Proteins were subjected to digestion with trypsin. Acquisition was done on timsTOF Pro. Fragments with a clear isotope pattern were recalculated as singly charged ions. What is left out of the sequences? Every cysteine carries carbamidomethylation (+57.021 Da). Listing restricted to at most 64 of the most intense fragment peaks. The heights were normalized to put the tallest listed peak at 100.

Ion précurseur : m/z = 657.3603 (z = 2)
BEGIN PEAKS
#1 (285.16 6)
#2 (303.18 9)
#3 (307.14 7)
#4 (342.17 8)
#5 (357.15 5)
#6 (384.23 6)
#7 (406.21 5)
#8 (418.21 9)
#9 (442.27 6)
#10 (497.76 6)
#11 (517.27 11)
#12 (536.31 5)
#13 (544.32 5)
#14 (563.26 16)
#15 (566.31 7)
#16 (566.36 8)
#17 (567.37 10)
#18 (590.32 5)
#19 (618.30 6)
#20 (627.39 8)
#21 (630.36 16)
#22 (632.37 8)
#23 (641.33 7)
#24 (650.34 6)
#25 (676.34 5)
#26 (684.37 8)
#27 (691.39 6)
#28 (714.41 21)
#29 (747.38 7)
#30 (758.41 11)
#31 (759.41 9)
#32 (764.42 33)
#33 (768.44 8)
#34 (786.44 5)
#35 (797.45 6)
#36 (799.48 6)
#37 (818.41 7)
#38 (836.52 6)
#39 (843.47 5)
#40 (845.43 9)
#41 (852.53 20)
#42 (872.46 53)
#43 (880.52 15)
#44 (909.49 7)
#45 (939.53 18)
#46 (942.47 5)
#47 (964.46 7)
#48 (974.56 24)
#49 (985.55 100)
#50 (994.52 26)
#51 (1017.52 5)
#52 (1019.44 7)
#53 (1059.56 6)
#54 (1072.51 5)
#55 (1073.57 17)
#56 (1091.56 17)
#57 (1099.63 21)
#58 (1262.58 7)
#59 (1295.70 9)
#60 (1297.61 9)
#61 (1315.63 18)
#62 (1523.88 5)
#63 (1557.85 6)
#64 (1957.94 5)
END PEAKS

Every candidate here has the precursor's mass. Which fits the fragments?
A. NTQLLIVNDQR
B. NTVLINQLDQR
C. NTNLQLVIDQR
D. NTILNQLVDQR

Candidate D, NTILNQLVDQR. Matching b and y ions: 2 for A, 2 for B, 4 for C and 10 for D.

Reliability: almost certain, 99%
Fragment annotation: y2 at 303.18; y3 at 418.21; y4 at 517.27; y5 at 630.36; y6 at 758.41; y7 at 872.46; y8 at 985.55; b4 at 442.27; b6 at 684.37; b7 at 797.45; b9-NH3 at 994.52